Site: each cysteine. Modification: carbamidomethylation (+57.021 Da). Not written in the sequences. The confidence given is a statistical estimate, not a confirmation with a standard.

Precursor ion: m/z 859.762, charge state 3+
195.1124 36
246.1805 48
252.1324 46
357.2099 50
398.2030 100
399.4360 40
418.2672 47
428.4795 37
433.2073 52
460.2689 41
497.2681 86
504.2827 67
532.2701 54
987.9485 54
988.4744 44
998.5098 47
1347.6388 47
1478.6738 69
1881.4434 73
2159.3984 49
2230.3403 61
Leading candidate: VKEFVPTAQVMMMSGHGSIETAVK
Confidence: high
Mods: none; Chemical formula: C112H185N29O34S3; Matched intensity: 49%; Bond coverage: 7 of 23; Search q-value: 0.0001; Protein's organism: Nitrospira moscoviensis; Precursor neutral mass: 2576.264 Da; Order not shown by the fragments: V1-E3, V5-V10, M12-S14, G15-E20, T21-A22, V23-K24
Peak annotations: y2 246.1805, b3 357.2099, internal PTAQ 398.2030, y4 418.2672, internal PTAQV 497.2681, b4 504.2827, y10 998.5098, y13 1347.6388, y14 1478.6738

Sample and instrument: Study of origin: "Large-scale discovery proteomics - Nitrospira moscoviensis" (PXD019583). Derived from Nitrospira moscoviensis. Experimental condition: run type: fraction series; strain: M-1; genome: NZ_CP011801.1; material: cells; medium: NOB mineral salts medium with nitrite; setting: membrane bioreactor, steady state; extract: soluble protein fraction, high pH reversed-phase fractionated; fraction: high pH fraction 7. The protease here was trypsin. For these measurements the instrument was Q Exactive.